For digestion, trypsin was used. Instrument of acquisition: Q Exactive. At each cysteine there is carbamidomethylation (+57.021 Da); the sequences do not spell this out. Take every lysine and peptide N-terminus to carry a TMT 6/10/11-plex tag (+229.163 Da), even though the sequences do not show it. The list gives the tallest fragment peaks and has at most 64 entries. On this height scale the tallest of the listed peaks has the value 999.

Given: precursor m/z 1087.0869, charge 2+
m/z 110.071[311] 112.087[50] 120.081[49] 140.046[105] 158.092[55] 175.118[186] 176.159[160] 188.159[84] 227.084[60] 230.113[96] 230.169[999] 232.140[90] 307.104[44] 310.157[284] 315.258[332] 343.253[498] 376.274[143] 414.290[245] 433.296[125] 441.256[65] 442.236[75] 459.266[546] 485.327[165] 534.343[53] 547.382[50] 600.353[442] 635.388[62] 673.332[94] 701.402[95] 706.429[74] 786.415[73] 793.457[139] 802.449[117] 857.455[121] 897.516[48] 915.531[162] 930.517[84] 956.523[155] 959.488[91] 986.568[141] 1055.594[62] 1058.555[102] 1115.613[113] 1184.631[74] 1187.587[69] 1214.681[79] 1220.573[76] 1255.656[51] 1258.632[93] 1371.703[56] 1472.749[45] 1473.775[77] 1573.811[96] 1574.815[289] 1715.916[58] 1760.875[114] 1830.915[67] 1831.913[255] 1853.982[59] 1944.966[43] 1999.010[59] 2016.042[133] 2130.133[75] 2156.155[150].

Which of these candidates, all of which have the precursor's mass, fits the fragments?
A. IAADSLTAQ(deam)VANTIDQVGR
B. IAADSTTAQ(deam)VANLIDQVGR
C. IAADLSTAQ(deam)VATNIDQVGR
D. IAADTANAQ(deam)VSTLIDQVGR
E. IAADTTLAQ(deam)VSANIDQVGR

E
b and y ions with a match: 9 for A, 9 for B, 9 for C, 11 for D and 19 for E.

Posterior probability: 0.99
Peak identities: y1+ = 175.118, y2+ = 232.140, y4+ = 459.266, y9+ = 959.488, y10+ = 1058.555, y11+ = 1187.587, y12+ = 1258.632, y15+ = 1573.811, y18+ = 1830.915, b1+ = 343.253, b2+ = 414.290, b3+ = 485.327, b4+ = 600.353, b5+ = 701.402, b6+ = 802.449, b7+ = 915.531, b8+ = 986.568, b9+ = 1115.613, b10+ = 1214.681, y1-NH3+ = 158.092, y4-H2O+ = 441.256, y4-NH3+ = 442.236, b7-H2O+ = 897.516, a1+ = 315.258, imm. R-NH3 = 112.087, intact tag = 230.169